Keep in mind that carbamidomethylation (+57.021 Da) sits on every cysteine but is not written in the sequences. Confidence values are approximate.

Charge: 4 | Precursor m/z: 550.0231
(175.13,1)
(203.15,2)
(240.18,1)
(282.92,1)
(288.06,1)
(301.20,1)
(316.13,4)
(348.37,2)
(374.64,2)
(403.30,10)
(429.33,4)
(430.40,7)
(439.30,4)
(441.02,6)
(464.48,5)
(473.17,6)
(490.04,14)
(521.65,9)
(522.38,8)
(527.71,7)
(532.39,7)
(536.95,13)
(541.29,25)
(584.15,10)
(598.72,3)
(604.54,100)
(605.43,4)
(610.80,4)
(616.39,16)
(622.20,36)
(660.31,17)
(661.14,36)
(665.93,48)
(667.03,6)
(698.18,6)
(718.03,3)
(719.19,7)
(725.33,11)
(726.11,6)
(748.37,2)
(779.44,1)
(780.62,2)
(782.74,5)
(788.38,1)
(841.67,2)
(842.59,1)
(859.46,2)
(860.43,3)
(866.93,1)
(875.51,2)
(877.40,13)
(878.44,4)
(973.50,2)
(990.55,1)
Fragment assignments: {"429.33": "y4", "490.04": "y9 2+", "604.54": "y11 2+", "403.30": "y11 3+", "661.14": "y12 2+", "725.33": "y13 2+", "782.74": "y14 2+", "584.15": "y15 3+", "622.20": "y16 3+", "665.93": "y17 3+", "203.15": "b2", "748.37": "b6", "877.40": "b7", "316.13": "b3-H2O", "860.43": "b7-NH3", "973.50": "b8-NH3", "878.44": "b7 M+1"}
Candidate peptides:
1. DSMNWNEITQGIEHIPGKK (almost certain)
Monoisotopic mass: 2196.0634 Da
Matched intensity: 61%
Bonds covered: 9 of 18
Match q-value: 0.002
Protein match: Putative lipid kinase NWMN_0695 (NWMN_0695, A6QF35)
Residues: 247-265
Organism: Staphylococcus aureus
Order not fixed by the main ion series: D1-S2, T9-Q10, G11-I15, P16-K19

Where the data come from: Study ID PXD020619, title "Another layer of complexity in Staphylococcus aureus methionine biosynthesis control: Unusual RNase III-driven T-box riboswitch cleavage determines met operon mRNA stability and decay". Sampled organism(s): Staphylococcus aureus subsp. aureus str. Newman. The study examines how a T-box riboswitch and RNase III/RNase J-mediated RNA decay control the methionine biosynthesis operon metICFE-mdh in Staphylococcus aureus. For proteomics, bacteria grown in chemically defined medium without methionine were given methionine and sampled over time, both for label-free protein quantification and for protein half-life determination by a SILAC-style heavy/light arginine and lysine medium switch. Sample conditions: strain: Newman; material: cells; medium: chemically defined medium without methionine; treatment: methionine addition after methionine deprivation; dose: 10 mM methionine. Proteins were proteolysed with trypsin. Fragment masses are of low resolution, good to about 0.5 m/z.